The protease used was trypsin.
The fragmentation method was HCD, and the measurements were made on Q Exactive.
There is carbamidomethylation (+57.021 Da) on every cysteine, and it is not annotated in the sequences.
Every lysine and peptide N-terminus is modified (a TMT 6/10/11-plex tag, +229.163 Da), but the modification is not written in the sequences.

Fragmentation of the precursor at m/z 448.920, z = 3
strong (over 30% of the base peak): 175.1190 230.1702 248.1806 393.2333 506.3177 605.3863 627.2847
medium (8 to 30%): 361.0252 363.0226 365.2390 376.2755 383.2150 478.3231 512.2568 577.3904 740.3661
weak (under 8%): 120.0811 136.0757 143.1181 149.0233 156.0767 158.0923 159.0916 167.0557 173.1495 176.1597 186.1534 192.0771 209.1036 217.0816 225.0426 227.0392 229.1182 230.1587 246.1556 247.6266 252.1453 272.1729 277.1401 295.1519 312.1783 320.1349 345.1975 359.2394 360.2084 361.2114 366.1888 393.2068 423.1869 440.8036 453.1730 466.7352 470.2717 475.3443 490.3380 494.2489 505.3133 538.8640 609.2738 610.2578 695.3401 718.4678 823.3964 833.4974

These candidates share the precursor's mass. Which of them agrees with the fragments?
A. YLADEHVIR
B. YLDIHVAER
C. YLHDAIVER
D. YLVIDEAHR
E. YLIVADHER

YLVIDEAHR (D). Matched b and y ion counts: 3 for A, 3 for B, 3 for C, 11 for D and 5 for E.

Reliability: 99%
Fragment annotation:
immonium Y: 136.0757
y1-NH3: 158.0923
y1: 175.1190
internal AH: 209.1036
internal ID: 229.1182
intact tag: 230.1702
y4-H2O++: 247.6266
y2-NH3: 295.1519
y2: 312.1783
a1: 365.2390
y3-NH3: 366.1888
y3: 383.2150
b1: 393.2333
internal DEAH: 453.1730
a2: 478.3231
y4-H2O: 494.2489
b2: 506.3177
y4: 512.2568
a3: 577.3904
b3: 605.3863
y5-H2O: 609.2738
y5-NH3: 610.2578
y5: 627.2847
b4: 718.4678
y6: 740.3661
b5: 833.4974